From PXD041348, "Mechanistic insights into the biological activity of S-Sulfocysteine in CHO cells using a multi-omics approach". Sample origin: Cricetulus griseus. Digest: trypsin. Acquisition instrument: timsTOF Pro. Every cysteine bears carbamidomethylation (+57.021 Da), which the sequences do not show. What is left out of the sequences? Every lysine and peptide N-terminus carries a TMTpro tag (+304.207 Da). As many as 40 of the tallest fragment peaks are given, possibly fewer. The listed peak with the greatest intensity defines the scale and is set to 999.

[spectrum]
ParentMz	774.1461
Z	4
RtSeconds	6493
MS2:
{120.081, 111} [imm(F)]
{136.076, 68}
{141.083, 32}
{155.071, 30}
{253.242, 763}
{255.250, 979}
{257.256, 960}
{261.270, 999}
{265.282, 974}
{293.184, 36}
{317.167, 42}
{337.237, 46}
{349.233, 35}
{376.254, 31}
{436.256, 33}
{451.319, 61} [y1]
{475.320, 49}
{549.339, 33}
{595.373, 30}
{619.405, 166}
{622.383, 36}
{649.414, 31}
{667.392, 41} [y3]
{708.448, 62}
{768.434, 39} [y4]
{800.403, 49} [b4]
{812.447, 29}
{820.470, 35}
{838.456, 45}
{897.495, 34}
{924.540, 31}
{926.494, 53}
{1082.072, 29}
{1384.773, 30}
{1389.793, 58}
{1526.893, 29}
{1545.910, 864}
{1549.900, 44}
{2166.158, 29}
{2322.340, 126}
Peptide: TFCSSQPVDSSGQSQGAALLTSEK 60%
Observed mass: 3092.555 Da